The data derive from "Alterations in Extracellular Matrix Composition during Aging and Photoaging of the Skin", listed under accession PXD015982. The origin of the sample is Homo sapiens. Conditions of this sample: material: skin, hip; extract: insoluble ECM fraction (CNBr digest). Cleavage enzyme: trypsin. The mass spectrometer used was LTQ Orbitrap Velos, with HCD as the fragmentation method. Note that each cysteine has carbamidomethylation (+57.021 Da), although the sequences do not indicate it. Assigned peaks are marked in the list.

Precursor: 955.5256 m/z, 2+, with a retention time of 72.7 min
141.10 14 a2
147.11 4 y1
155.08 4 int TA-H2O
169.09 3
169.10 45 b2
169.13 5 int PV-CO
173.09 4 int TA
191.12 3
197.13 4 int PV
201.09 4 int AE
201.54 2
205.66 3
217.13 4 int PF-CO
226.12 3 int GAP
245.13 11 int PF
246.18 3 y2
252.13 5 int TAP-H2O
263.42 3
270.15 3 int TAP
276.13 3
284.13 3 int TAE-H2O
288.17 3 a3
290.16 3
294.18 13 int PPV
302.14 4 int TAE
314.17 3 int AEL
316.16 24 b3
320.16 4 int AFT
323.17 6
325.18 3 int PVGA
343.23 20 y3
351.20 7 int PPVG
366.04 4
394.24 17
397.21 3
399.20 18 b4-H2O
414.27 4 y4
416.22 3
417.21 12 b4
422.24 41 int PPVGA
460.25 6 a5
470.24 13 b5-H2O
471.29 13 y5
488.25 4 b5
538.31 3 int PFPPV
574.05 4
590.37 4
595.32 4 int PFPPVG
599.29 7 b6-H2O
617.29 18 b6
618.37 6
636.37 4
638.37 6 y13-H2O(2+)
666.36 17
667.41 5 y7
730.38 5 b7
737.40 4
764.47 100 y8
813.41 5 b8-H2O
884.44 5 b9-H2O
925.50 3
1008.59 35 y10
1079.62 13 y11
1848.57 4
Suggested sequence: PAFTAELTAPFPPVGAPVK, secure
PTMs: none | Precursor error: +0.9 ppm | Matched intensity: 84% | Bonds covered: 15 of 18 | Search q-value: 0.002 | From protein: Collagen alpha-1(VIII) chain (COL8A1, P27658) | Residues: 616-634 | Specificity: one end was not made by the enzyme